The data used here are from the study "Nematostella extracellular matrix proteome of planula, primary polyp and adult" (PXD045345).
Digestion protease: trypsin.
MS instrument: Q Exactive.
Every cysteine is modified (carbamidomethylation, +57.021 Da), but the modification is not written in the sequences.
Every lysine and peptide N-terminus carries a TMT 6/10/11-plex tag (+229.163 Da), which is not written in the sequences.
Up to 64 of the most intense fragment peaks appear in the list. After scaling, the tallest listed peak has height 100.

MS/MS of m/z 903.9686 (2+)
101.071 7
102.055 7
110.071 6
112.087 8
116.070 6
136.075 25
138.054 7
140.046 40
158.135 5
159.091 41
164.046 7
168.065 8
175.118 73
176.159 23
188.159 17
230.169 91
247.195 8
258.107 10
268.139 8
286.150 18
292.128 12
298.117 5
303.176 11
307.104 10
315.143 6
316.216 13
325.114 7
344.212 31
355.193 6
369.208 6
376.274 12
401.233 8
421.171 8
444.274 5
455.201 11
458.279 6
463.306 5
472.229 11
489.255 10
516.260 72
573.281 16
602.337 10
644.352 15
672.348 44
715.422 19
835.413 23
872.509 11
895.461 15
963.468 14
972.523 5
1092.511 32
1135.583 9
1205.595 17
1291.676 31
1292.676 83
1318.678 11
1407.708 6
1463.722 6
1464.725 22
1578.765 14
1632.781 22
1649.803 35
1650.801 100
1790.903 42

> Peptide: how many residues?
Number of residues: 13.

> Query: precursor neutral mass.
That works out to 1805.923 Da: (m/z − 1.00728) × 2.

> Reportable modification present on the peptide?
No modification to report.

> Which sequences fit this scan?
NGDGVYQELLWQR
Match probability: 0.99

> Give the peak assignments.
101.071 = imm(Q); 102.055 = imm(E); 112.087 = imm(R-NH3); 136.075 = imm(Y); 159.091 = imm(W); 175.118 = y1; 230.169 = intact tag; 258.107 = internal QE; 286.150 = y2-NH3; 292.128 = internal YQ; 303.176 = y2; 315.143 = internal WQ; 316.216 = a1; 344.212 = b1; 401.233 = b2; 421.171 = internal YQE; 472.229 = y3-NH3; 489.255 = y3; 516.260 = b3; 573.281 = b4; 602.337 = y4; 644.352 = a5; 672.348 = b5; 715.422 = y5; 835.413 = b6; 895.461 = p-NH3^2; 963.468 = b7; 972.523 = y7; 1092.511 = b8; 1135.583 = y8; 1205.595 = b9; 1291.676 = y10; 1318.678 = b10; 1463.722 = y12

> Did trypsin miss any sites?
No.

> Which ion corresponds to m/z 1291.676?
The peak at m/z 1291.676 belongs to y10, i.e. the last 10 residues (GVYQELLWQR), charge 1+.

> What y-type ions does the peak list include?
y1, y2, y3, y4, y5, y7, y8, y10 and y12.